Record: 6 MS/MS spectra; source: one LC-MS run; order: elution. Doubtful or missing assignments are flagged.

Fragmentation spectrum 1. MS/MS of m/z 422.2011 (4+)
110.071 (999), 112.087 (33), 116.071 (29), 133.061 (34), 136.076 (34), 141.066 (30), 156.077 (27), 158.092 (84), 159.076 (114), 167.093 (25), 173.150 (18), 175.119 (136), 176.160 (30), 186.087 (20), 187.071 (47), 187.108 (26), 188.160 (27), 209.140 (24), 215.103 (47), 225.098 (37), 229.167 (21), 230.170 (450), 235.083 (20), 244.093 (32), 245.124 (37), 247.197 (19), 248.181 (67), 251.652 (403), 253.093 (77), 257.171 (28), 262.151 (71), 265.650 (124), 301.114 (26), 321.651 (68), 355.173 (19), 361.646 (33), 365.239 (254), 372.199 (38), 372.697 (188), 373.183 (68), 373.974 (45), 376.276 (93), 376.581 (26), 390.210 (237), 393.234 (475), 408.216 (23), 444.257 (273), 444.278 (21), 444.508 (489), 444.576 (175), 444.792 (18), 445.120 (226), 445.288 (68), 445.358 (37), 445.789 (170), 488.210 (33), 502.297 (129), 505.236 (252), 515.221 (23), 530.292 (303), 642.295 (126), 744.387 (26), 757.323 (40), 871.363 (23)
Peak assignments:
110.071	imm. H
393.234	b1
230.170	cleaved tag
530.292	b2
365.239	a1
505.236	y4
390.210	y3
372.697	b4++
175.119	y1
502.297	a2
642.295	y5
265.650	b2++
159.076	DA-CO internal
158.092	y1-NH3
253.093	DH internal
262.151	y2
373.183	y3-NH3
321.651	y5++
215.103	VD internal
187.071	DA internal
757.323	y6
372.199	y3-H2O
225.098	DH-CO internal
245.124	y2-NH3
136.076	imm. Y
112.087	imm. R-NH3
488.210	y4-NH3
244.093	DQ internal
187.108	VD-CO internal
301.114	DAN internal
744.387	b4
871.363	y7
408.216	b5++
186.087	AN internal
Ranking:
1. [+229.1629]-YHVDANDHDQSR | 0.99
Specificity: one end was not made by the enzyme
Stretches of unproven order: V3-D4

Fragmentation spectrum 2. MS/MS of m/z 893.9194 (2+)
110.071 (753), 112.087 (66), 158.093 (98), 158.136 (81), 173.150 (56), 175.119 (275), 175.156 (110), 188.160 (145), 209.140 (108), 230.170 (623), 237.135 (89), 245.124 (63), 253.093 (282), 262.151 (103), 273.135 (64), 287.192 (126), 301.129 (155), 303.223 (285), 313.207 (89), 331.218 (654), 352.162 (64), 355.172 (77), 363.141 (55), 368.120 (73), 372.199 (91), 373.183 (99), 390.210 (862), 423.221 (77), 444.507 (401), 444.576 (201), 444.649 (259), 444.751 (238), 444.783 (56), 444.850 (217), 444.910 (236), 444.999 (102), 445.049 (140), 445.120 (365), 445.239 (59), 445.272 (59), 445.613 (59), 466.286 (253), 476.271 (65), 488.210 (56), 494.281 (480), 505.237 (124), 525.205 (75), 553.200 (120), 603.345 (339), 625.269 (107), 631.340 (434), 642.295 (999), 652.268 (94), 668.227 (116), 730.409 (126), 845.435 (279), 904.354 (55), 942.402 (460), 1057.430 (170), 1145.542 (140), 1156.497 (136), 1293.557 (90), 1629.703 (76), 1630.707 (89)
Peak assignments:
642.295	y5
390.210	y3
110.071	imm. H
331.218	b1
230.170	cleaved tag
494.281	b2
942.402	y8
631.340	b3
603.345	a3
303.223	a1
253.093	DH internal
845.435	b5
175.119	y1
466.286	a2
1057.430	y9
301.129	YH internal
1145.542	b8
1156.497	y10
730.409	b4
505.237	y4
209.140	HV-CO internal
625.269	y5-NH3
262.151	y2
373.183	y3-NH3
158.093	y1-NH3
372.199	y3-H2O
1293.557	y11
237.135	HV internal
368.120	DHD internal
112.087	imm. R-NH3
476.271	b2-H2O
273.135	YH-CO internal
352.162	HVD internal
245.124	y2-NH3
488.210	y4-NH3
Ranking:
1. [+229.1629]-TYHVDANDHDQSR | 0.99
Specificity: one end was not made by the enzyme
Stretches of unproven order: A6-D8

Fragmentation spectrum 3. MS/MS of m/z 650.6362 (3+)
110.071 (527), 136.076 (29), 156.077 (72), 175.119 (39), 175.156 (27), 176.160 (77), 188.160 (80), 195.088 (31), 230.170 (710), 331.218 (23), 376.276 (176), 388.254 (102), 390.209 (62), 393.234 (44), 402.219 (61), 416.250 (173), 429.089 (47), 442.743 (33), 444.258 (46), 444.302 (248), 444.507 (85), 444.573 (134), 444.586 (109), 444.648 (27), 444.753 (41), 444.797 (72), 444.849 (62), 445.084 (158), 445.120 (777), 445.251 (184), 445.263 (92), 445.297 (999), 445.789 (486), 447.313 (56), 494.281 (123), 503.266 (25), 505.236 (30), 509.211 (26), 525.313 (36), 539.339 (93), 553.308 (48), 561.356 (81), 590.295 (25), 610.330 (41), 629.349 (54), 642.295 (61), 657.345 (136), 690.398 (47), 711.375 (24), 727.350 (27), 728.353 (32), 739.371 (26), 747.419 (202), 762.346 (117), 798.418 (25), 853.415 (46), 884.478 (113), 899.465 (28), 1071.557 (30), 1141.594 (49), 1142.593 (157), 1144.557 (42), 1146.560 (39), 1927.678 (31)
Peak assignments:
230.170	cleaved tag
110.071	imm. H
657.345	b3
494.281	b2
390.209	y3
642.295	y5
629.349	a3
393.234	b1
175.119	y1
505.236	y4
136.076	imm. Y
Ranking:
1. [+229.1629]-YTYHVDANDHDQSR | 0.75

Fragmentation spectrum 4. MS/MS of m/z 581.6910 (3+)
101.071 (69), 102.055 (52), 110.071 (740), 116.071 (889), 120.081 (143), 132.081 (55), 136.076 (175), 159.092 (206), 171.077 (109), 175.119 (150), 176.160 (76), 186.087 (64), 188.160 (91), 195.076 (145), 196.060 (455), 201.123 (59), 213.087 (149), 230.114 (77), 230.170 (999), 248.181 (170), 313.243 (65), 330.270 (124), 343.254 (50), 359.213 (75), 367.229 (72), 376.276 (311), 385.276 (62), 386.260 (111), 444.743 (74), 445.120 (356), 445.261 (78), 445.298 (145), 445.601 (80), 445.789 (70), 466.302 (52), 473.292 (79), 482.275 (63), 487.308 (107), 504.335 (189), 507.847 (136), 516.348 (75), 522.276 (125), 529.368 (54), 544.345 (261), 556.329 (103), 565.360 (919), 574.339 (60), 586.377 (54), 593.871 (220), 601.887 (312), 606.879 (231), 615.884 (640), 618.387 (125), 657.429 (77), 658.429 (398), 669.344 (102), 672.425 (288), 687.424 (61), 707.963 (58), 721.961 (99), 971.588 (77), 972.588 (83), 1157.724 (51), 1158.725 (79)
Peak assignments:
230.170	cleaved tag
565.360	b5++
116.071	y1
615.884	b6++
672.425	b7++
544.345	b2
606.879	b6-H2O++
159.092	imm. W
213.087	y2-NH3
507.847	b4++
330.270	a1
556.329	K[+229.1629]DT-H2O internal
721.961	b8++
230.114	y2
657.429	b3
516.348	a2
687.424	IK[+229.1629]DT internal
574.339	K[+229.1629]DT internal
586.377	IK[+229.1629]D internal
Ranking:
1. K[+229.1629]WIK[+229.1629]DTIVANP | 0.80
2. [+229.1629]-KWIK[+229.1629]DTIVANP | 0.20

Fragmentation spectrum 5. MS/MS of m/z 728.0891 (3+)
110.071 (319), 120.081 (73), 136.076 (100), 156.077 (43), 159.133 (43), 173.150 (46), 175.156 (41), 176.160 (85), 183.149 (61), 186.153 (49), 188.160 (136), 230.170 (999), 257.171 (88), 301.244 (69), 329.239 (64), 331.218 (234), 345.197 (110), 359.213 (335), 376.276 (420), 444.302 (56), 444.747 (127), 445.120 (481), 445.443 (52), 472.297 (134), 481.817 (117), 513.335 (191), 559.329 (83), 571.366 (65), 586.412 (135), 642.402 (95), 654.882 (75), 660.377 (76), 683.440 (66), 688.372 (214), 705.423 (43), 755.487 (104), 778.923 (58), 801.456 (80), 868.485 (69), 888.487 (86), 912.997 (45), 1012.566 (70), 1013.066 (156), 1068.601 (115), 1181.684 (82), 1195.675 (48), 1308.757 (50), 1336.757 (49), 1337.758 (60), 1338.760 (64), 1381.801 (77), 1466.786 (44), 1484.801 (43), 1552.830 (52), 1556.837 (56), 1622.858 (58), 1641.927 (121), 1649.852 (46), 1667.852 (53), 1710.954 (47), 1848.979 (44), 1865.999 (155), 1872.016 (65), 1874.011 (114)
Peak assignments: -
Ranking: none found

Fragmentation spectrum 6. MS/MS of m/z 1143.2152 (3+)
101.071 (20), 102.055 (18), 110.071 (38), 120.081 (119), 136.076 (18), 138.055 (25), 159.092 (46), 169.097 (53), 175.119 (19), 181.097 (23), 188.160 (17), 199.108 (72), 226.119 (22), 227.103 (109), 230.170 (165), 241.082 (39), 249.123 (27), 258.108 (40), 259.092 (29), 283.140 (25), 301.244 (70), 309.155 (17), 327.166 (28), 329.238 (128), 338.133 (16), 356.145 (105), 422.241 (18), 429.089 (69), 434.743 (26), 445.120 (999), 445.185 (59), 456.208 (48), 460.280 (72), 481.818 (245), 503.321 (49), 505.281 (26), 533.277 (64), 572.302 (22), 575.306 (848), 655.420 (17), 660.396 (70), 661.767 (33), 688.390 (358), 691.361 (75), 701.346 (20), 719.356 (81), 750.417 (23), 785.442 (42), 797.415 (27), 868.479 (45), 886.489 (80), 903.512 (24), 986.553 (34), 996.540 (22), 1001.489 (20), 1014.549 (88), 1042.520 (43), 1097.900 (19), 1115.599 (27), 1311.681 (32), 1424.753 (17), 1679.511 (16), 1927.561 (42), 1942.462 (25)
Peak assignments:
575.306	b3
688.390	b4
230.170	cleaved tag
329.238	b1
120.081	imm. F
356.145	EPE internal
1014.549	b7
886.489	b6
460.280	b2
660.396	a4
301.244	a1
456.208	PTQE internal
159.092	imm. W
868.479	b6-H2O
785.442	b5
986.553	a7
1311.681	b10
327.166	PTQ internal
996.540	b7-H2O
101.071	imm. Q
136.076	imm. Y
102.055	imm. E
309.155	PTQ-H2O internal
1424.753	b11
338.133	EPE-H2O internal
Ranking:
1. [+229.1629]-VMDLPTQEPALGTTC[+57.0215]YASGWGSIEPEEFL | 0.90
Specificity: one end was not made by the enzyme
Stretches of unproven order: E8-A10, G12-L29

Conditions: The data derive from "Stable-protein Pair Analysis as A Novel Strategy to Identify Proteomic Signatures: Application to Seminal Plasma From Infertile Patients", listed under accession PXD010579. Sample origin: Homo sapiens. Cell-free seminal plasma; reduction with TCEP, alkylation with IAA, acetone precipitation, trypsin digestion; TMT 10-plex labelling, C18 clean-up; nano-LC C18 320 min gradient on LTQ-Orbitrap Velos, positive mode, top-50 HCD MS2. Sample details: material: seminal plasma. Digestion: trypsin. Which instrument and fragmentation? LTQ Orbitrap Velos and HCD.